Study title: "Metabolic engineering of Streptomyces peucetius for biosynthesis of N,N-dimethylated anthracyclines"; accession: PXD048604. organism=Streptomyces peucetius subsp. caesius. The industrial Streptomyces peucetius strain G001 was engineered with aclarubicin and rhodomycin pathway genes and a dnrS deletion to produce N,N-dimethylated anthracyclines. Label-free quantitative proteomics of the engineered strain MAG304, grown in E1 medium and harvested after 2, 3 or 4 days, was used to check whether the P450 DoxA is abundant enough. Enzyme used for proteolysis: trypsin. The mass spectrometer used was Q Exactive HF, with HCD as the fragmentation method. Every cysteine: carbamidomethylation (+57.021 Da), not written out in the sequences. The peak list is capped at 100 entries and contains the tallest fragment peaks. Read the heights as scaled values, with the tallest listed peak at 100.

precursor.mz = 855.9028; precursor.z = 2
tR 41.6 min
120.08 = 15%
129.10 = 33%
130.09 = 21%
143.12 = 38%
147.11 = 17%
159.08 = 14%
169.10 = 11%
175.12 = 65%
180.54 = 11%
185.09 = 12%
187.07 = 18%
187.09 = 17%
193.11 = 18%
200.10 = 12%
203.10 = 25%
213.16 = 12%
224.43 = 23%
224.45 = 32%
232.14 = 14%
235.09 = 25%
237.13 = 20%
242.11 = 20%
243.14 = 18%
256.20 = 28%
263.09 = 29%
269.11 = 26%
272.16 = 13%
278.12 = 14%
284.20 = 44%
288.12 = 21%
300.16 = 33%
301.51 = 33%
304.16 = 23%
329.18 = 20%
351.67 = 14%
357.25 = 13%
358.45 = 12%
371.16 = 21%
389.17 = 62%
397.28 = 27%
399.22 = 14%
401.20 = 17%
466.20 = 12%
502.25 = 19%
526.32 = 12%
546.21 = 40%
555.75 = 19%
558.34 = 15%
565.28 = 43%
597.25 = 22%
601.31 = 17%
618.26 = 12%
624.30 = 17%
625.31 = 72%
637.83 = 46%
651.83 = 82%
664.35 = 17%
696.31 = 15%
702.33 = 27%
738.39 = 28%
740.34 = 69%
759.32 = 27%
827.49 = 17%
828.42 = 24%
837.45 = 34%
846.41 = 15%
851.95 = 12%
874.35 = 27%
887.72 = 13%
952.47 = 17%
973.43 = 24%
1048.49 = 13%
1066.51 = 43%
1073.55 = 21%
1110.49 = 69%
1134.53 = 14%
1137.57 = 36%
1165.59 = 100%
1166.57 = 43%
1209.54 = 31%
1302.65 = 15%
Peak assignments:
278.12	y3 +MGA
546.21	y5 +HM
759.32	y8 +GGV
874.35	y9 +D
973.43	y10 +V
1110.49	y11 +H
555.75	y11++
1209.54	y12 +V
203.10	b2 +TT
389.17	b4 +GE
502.25	b5 +I
601.31	b6 +V
738.39	b7 +H
837.45	b8 +V
952.47	b9 +D
1066.51	b11 +GG
1165.59	b12 +V
1302.65	b13 +H
651.83	b13++
185.09	b2-H2O
242.11	b3-H2O
371.16	b4-H2O
1048.49	b11-H2O
288.12	int(TGE)
300.16	int(GEI)
401.20	int(TGEI)
Candidate sequences:
1. TTGEIVHVDGGVHMMGA (99%)
Matched intensity: 39%; Cleavages seen: 11 of 16; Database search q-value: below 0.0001; Protein match: Enoyl-[acyl-carrier-protein] reductase [NADH] (fabI, A0ABY6IGC1); Protein positions: 238-254; Precursor neutral mass: 1709.791 Da; Order not shown by the fragments: G3-E4, M15-A17